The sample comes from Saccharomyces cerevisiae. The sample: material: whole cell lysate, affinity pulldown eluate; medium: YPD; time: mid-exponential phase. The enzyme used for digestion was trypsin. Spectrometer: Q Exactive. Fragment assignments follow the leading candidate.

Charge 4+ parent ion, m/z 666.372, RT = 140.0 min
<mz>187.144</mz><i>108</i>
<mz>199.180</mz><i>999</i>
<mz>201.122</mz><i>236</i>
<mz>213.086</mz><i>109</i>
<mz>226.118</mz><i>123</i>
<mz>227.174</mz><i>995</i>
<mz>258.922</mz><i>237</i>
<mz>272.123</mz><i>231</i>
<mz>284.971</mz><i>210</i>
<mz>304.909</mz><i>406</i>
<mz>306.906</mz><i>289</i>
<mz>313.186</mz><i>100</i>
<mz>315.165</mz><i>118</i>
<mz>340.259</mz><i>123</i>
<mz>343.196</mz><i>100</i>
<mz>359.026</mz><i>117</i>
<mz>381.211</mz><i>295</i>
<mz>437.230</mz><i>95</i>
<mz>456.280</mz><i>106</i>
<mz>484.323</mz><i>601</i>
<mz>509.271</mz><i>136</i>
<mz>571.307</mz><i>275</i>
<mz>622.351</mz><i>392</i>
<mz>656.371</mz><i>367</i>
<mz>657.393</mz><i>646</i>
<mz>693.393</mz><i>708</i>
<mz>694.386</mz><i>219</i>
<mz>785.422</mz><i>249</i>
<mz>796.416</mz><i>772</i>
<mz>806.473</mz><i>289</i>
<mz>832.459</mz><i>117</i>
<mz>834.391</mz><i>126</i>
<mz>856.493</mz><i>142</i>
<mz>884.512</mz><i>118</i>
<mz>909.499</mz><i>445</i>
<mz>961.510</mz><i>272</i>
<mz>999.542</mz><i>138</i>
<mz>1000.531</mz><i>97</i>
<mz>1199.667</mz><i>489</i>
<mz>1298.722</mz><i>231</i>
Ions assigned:
657.39 → y6
884.51 → y8
999.54 → y9
1199.67 → y11
1298.72 → y12
785.42 → y15 2+
456.28 → b4
571.31 → b5
796.42 → b7
909.50 → b8
832.46 → b16 2+
226.12 → b2-H2O
272.12 → internal N[Deamidated]GV
343.20 → internal GVVS
Candidate: DKLVDPQLIAN[Deamidated]GVVSLDNLPGVEKK (0.85) / something unlisted (0.15)
PTMs: deamidation on N11
Molecular formula: C118H200N30O39
Intensity explained: 34%
Bonds covered: 10 of 24
Measured neutral mass: 2661.459 Da